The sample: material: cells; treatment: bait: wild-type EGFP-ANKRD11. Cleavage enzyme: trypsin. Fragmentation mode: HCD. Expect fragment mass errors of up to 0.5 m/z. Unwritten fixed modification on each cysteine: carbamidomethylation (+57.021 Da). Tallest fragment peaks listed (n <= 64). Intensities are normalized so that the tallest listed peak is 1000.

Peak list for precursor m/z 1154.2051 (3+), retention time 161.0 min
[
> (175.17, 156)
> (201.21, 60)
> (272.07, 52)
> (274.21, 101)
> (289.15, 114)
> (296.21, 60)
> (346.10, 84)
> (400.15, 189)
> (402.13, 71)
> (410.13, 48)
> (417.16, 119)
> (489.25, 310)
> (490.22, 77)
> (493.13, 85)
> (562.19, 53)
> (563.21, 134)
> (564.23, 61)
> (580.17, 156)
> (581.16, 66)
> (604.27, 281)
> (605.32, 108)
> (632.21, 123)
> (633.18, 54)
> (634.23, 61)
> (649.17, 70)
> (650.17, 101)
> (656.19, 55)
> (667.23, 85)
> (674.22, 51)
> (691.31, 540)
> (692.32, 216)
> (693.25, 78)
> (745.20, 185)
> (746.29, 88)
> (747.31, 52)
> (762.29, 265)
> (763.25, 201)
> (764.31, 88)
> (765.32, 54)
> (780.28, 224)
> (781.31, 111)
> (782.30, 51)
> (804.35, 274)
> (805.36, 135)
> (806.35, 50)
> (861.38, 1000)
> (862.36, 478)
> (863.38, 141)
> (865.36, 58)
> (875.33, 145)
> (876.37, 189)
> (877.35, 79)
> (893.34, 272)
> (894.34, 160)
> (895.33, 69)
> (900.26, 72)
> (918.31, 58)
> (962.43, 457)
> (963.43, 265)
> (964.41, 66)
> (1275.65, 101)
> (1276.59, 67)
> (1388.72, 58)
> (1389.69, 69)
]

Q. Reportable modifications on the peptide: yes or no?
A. Modified: yes (oxidation on M12 and oxidation on M13).

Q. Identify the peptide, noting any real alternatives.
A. QCQYSIIYDEYM(ox)M(ox)DTVISLLTGLSDSQVR (0.99)

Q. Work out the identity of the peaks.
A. y1 at 175.17, b2-NH3 at 272.07, y2 at 274.21, b2 at 289.15, y6++ at 346.10, b3-NH3 at 400.15, y3 at 402.13, b3 at 417.16, y4 at 489.25, y4 isotope at 490.22, b4-H2O at 562.19, b4-NH3 at 563.21, b4-NH3 isotope at 564.23, b4 at 580.17, b4 isotope at 581.16, y5 at 604.27, y5 isotope at 605.32, b5-H2O at 649.17, b5-NH3 at 650.17, b5 at 667.23, y6-NH3 at 674.22, y6 at 691.31, y6 isotope at 692.32, b6-H2O at 762.29, b6 at 780.28, b6 isotope at 781.31, y7 at 804.35, y7 isotope at 805.36, y8 at 861.38, y8 isotope at 862.36, a7 at 865.36, b7-H2O at 875.33, b7-NH3 at 876.37, b7-NH3 isotope at 877.35, b7 at 893.34, b7 isotope at 894.34, y9 at 962.43, y9 isotope at 963.43, y12 at 1275.65, y12 isotope at 1276.59, y13 at 1388.72

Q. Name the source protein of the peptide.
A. Cohesin subunit SA-1 (Stag1, Q9D3E6), residues 188 to 216; it is shared, with other genes numbering 1.

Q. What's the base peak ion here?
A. The ion y8 gives the peak at m/z 861.38; it corresponds to the last 8 residues (GLSDSQVR), charge 1+.

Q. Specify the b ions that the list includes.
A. b2, b3, b4, b5, b6 and b7.

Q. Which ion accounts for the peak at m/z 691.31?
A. m/z 691.31 = y6; the last 6 residues (SDSQVR), charge 1+.